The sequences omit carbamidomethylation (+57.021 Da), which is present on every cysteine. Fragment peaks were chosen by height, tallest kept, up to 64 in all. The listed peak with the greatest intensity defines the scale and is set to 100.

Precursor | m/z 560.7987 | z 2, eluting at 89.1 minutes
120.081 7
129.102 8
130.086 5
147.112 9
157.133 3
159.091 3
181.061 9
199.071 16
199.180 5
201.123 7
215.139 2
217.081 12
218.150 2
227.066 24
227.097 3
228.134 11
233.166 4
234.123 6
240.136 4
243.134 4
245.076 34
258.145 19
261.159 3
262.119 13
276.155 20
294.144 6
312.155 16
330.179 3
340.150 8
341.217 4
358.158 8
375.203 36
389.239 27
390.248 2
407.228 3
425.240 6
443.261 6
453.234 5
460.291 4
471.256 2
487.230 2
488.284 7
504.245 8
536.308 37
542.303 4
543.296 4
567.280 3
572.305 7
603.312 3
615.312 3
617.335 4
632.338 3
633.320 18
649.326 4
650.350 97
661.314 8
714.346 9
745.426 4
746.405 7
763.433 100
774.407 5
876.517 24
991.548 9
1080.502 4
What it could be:
1. EDILNFLEK, near certain
Formula: C51H81N11O17 | Theoretical neutral mass: 1119.5812 Da | Matched intensity: 80% | Backbone bonds with an ion: 8 of 8 | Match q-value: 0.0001 | Protein: Dihydrolipoamide acetyltransferase component of pyruvate dehydrogenase complex (Dbt, F7EMY8) | Observed mass: 1119.583 Da
Peak annotations:
120.081 7 Imm-F
129.102 8 y1-H2O
130.086 5 y1-NH3
147.112 9 y1
157.133 3 ?
159.091 3 ?
181.061 9 ?
199.071 16 ?
199.180 5 ?
201.123 7 ?
215.139 2 LE-CO internal
217.081 12 a2
218.150 2 ?
227.066 24 b2-H2O
227.097 3 ?
228.134 11 LN internal
233.166 4 FL-CO internal
234.123 6 NF-CO internal
240.136 4 ?
243.134 4 LE internal
245.076 34 b2
258.145 19 y2-H2O
261.159 3 FL internal
262.119 13 NF internal
276.155 20 y2
294.144 6 ?
312.155 16 ?
330.179 3 ?
340.150 8 b3-H2O
341.217 4 ILN internal
358.158 8 b3
375.203 36 LNF internal
389.239 27 y3
390.248 2 ?
407.228 3 ?
425.240 6 ?
443.261 6 ?
453.234 5 b4-H2O
460.291 4 ?
471.256 2 ?
487.230 2 ?
488.284 7 ILNF internal
504.245 8 NFLE internal
536.308 37 y4
542.303 4 ?
543.296 4 ?
567.280 3 b5-H2O
572.305 7 ?
603.312 3 ?
615.312 3 ?
617.335 4 ?
632.338 3 y5-H2O
633.320 18 y5-NH3
649.326 4 ?
650.350 97 y5
661.314 8 ?
714.346 9 b6-H2O
745.426 4 y6-H2O
746.405 7 y6-NH3
763.433 100 y6
774.407 5 ?
876.517 24 y7
991.548 9 y8
1080.502 4 ?

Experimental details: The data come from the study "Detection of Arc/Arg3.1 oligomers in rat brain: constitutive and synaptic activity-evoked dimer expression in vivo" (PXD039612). In terms of species, the sample is from Rattus norvegicus. Peptides were generated by digestion with trypsin. Peptides were fragmented with HCD and the spectra were recorded on Orbitrap Exploris 480.